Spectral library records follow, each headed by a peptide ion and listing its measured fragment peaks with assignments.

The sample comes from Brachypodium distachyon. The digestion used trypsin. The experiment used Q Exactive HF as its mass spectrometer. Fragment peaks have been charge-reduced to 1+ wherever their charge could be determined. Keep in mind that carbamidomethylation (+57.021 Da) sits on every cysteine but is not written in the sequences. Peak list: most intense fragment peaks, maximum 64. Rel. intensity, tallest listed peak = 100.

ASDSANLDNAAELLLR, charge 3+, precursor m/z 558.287
```text
113.071: 5
120.081: 8
129.102: 9
131.082: 18 <a2>
141.065: 6 <b2-H2O>
143.118: 12
147.113: 4
157.134: 4
158.092: 5 <y1-NH3>
159.077: 21 <b2>
171.113: 20
173.092: 8 <internal AE-CO>
175.119: 41 <y1>
185.056: 4 <internal SD-H2O>
185.129: 6
186.087: 8 <internal AN>
197.127: 4
199.180: 8 <internal LL-CO>
200.139: 8 <internal NL-CO>
201.087: 11 <internal AE>
203.066: 7 <internal SD>
211.145: 3
215.139: 10 <internal EL-CO>
226.118: 3
227.102: 4
227.176: 6 <internal LL>
228.135: 7 <internal NL>
229.118: 6 <internal LD>
230.077: 11 <internal DN>
243.134: 14 <internal EL>
256.093: 12 <b3-H2O>
271.176: 6 <y2-NH3>
274.102: 5 <b3>
284.196: 4
288.203: 24 <y2>
300.116: 5
314.099: 4
314.170: 8 <internal AEL>
332.108: 5
343.122: 6 <b4-H2O>
343.163: 4 <internal NLD>
361.134: 6 <b4>
374.213: 5
401.287: 46 <y3>
414.157: 4 <b5-H2O>
514.373: 77 <y4>
529.188: 4 <b6-NH3>
546.214: 9 <b6>
625.399: 10 <y5-H2O>
633.312: 11
642.277: 4 <b7-NH3>
643.413: 100 <y5>
659.297: 4 <b7>
704.354: 21
705.341: 9
714.451: 90 <y6>
785.486: 18 <y7>
833.393: 25
871.342: 6 <b9-NH3>
888.361: 7 <b9>
899.528: 20 <y8>
946.465: 9
959.403: 6 <b10>
1014.553: 10 <y9>
```
Est. probability: 99%

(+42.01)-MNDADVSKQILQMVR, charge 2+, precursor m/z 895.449
```text
129.102: 33
146.063: 11 <a1>
174.058: 27 <b1>
175.119: 41 <y1>
216.134: 7 <internal SK>
230.077: 23 <internal ND>
231.061: 12
274.186: 12 <y2>
288.101: 8 <b2>
302.098: 18 <internal DAD>
302.676: 21
399.114: 18
403.129: 24 <b3>
405.226: 23 <y3>
416.142: 25 <internal NDAD>
417.126: 47
533.287: 21 <y4>
589.198: 19 <b5>
590.178: 16
646.367: 28 <y5>
718.104: 10
759.451: 30 <y6>
887.516: 42 <y7>
897.417: 7
1015.614: 22 <y8>
1102.641: 100 <y9>
1104.633: 15
1145.540: 20
1163.566: 8
1201.707: 9 <y10>
1316.716: 29 <y11>
1453.497: 8
1769.848: 8
```
Est. probability: 99%

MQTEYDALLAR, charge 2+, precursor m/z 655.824
```text
110.072: 3
120.081: 5
129.102: 17
130.087: 5
136.076: 10 <Y immonium>
143.118: 8
147.113: 8
149.074: 24
157.134: 6
171.113: 16
173.129: 4
175.119: 13 <y1>
183.150: 6
185.093: 3
185.129: 6
186.123: 5
201.124: 4
211.144: 6
212.104: 3
214.119: 6
215.140: 4
235.145: 4
243.081: 10 <b2-NH3>
243.133: 7
244.165: 12
246.157: 7 <y2>
260.106: 24 <b2>
266.151: 3
294.146: 3
296.199: 4
300.157: 3 <internal DAL>
312.157: 4
317.218: 9
327.204: 8
340.187: 7
357.252: 4
359.242: 4 <y3>
371.231: 3
383.193: 12
397.209: 13
426.274: 3
446.262: 9
482.301: 9
510.294: 7
543.364: 18 <y5>
658.389: 13 <y6>
714.382: 3
741.453: 8
787.407: 10
821.453: 22 <y7>
828.309: 5
829.516: 10
886.477: 8
899.346: 15
950.499: 17 <y8>
985.548: 3
986.554: 3
1028.386: 11
1051.542: 58 <y9>
1141.464: 7
1162.576: 6 <y10-NH3>
1212.512: 4
1251.693: 6
1311.791: 100
```
Est. probability: 99%

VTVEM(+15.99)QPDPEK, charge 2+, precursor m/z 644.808
```text
110.071: 8
128.107: 8
129.102: 40 <y1-H2O>
130.087: 7 <y1-NH3>
136.076: 4
147.113: 14 <y1>
166.062: 4
169.097: 3
173.093: 5
173.129: 30 <a2>
175.119: 14
183.113: 13 <b2-H2O>
185.165: 47
187.108: 4
201.123: 26 <b2>
204.135: 14
207.124: 3
213.159: 14
215.103: 4
226.155: 8
229.119: 6
235.119: 13
244.166: 66
258.146: 4 <y2-H2O>
276.101: 5
276.157: 4 <y2>
282.180: 9 <b3-H2O>
288.204: 3
302.673: 3
319.161: 8
330.128: 3
359.194: 3
373.208: 37 <y3>
376.154: 3 <internal VEM(+15.99)>
387.136: 5
401.205: 5
418.231: 3
504.216: 3 <internal VEM(+15.99)Q>
505.263: 17
527.249: 3
585.288: 24 <y5>
618.345: 3
627.351: 4
628.335: 4
695.357: 3
696.329: 7
701.385: 4
830.429: 3
860.377: 9 <y7>
861.395: 3
925.425: 11 <y8-CH4SO>
939.415: 3
940.423: 3
944.469: 9
971.417: 6 <y8-H2O>
989.424: 21 <y8>
1024.495: 9 <y9-CH4SO>
1042.466: 5
1053.499: 5
1059.496: 23
1077.511: 4
1088.500: 17 <y9>
1158.575: 3
1286.732: 100
```
Est. probability: 99%

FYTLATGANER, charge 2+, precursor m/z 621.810
```text
110.072: 6
120.081: 83 <F immonium>
129.102: 34
130.086: 9
136.076: 73 <Y immonium>
141.066: 6
141.102: 3
143.118: 5
147.113: 15
158.093: 4 <y1-NH3>
159.091: 4
169.097: 5
169.134: 4
171.113: 7
173.056: 4
173.092: 4 <internal AT>
175.119: 32 <y1>
185.165: 4
186.088: 6 <internal AN>
186.123: 5
187.144: 19 <internal TL-CO>
191.118: 5
197.128: 4 <internal TL-H2O>
199.108: 3
214.856: 30
215.139: 13 <internal TL>
219.114: 3
227.103: 5
237.123: 4 <internal YT-CO>
242.150: 3
244.094: 3 <internal NE>
247.108: 5 <internal YT-H2O>
255.107: 5
265.118: 6 <internal YT>
268.166: 5 <internal TLA-H2O>
283.144: 92 <a2>
286.177: 5 <internal TLA>
288.202: 6
311.139: 39 <b2>
332.198: 3
360.190: 4
368.162: 4
394.177: 29 <b3-H2O>
412.186: 25 <b3>
479.265: 5
489.243: 4 <y4>
500.792: 5
507.260: 6 <b4-H2O>
509.270: 9
546.263: 33 <y5>
603.297: 4
647.310: 66 <y6>
700.329: 6
718.348: 100 <y7>
743.431: 5
750.379: 3
758.299: 3
831.431: 46 <y8>
897.435: 3
915.469: 4
932.480: 79 <y9>
1095.526: 7
1219.573: 4
1445.671: 13
```
Est. probability: 99%